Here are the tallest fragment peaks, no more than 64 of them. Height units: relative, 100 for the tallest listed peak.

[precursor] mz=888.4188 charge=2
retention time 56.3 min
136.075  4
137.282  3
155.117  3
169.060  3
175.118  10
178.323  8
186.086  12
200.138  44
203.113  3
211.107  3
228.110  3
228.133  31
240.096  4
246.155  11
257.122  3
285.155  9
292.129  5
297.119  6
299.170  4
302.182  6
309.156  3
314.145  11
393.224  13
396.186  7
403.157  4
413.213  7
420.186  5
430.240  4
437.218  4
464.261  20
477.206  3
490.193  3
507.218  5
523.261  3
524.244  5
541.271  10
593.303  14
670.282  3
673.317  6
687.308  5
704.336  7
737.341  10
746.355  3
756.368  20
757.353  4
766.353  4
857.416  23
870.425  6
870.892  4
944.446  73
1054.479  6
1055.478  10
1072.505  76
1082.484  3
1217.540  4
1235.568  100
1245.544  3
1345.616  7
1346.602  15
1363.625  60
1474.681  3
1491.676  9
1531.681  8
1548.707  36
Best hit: NLGQQYQSTYEAFAR, 99%
Modified residues: none
Error: -2.5 ppm
Share of listed intensity explained: 88%
Residues whose order the peaks leave open: N1-L2
Matched peaks:
136.075  4 (immonium Y)
137.282  3 (none)
155.117  3 (none)
169.060  3 (none)
175.118  10 (y1)
178.323  8 (none)
186.086  12 (int GQ)
200.138  44 (a2)
203.113  3 (none)
211.107  3 (b2-17)
228.110  3 (none)
228.133  31 (b2)
240.096  4 (none)
246.155  11 (y2)
257.122  3 (int QQ)
285.155  9 (b3)
292.129  5 (int QY)
297.119  6 (none)
299.170  4 (int LGQ)
302.182  6 (none)
309.156  3 (none)
314.145  11 (int GQQ)
393.224  13 (y3)
396.186  7 (b4-17)
403.157  4 (none)
413.213  7 (b4)
420.186  5 (int QQY)
430.240  4 (none)
437.218  4 (none)
464.261  20 (y4)
477.206  3 (int GQQY)
490.193  3 (none)
507.218  5 (int QYQS)
523.261  3 (b5-18)
524.244  5 (b5-17)
541.271  10 (b5)
593.303  14 (y5)
670.282  3 (none)
673.317  6 (y11-18^2)
687.308  5 (b6-17)
704.336  7 (b6)
737.341  10 (y12-18^2)
746.355  3 (none)
756.368  20 (y6)
757.353  4 (none)
766.353  4 (none)
857.416  23 (y7)
870.425  6 (none)
870.892  4 (none)
944.446  73 (y8)
1054.479  6 (none)
1055.478  10 (y9-17)
1072.505  76 (y9)
1082.484  3 (none)
1217.540  4 (none)
1235.568  100 (y10)
1245.544  3 (none)
1345.616  7 (y11-18)
1346.602  15 (y11-17)
1363.625  60 (y11)
1474.681  3 (none)
1491.676  9 (y12)
1531.681  8 (y13-17)
1548.707  36 (y13)

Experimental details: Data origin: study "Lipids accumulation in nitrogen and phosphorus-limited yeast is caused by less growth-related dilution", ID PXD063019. The study covers Yarrowia lipolytica and Rhodotorula toruloides. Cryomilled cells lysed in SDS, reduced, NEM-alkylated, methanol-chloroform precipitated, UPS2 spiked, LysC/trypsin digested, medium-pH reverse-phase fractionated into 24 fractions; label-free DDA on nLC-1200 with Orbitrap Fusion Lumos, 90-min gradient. Sample details: strain: IFO0880; material: cells; method: label-free data-dependent acquisition, Orbitrap Fusion Lumos. The enzyme used for digestion was trypsin. Fragmented by HCD.